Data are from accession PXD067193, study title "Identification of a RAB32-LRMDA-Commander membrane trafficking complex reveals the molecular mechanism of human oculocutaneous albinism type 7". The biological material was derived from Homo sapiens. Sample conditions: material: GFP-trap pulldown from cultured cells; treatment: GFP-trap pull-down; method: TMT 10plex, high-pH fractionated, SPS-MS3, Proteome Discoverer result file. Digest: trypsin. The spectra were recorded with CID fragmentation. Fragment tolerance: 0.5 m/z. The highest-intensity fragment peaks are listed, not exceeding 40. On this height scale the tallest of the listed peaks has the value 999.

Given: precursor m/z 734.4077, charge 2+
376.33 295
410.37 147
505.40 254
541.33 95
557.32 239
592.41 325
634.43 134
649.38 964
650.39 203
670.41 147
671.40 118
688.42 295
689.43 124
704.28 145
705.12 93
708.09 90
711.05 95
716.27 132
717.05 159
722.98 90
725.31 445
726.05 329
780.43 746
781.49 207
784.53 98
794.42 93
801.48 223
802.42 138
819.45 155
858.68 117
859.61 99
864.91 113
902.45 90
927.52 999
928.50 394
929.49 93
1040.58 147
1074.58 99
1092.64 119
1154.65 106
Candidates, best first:
1. LSINLFMGSEK(tmt), 99%
Modifications: a TMT 6/10/11-plex tag on K11
Formula: C63[13C]4H111N14[15N]O19S
Theoretical neutral mass: 1466.8006 Da
Explained intensity: 72%
Bond coverage: 9 of 10
Source protein: VPS35 endosomal protein-sorting factor-like (VPS35L, Q7Z3J2)
Protein positions: 134-144
Order not shown by the fragments: L1-S2
What each peak is:
* 376.33 = y1
* 505.40 = y2
* 541.33 = b5
* 592.41 = y3
* 634.43 = y9^2
* 649.38 = y4
* 650.39 = y4+i
* 670.41 = b6-18
* 688.42 = b6
* 689.43 = b6+i
* 725.31 = parent-18^2
* 780.43 = y5
* 781.49 = y5+i
* 801.48 = b7-18
* 819.45 = b7
* 927.52 = y6
* 928.50 = y6+i
* 1040.58 = y7
* 1074.58 = b10-18
* 1092.64 = b10
* 1154.65 = y8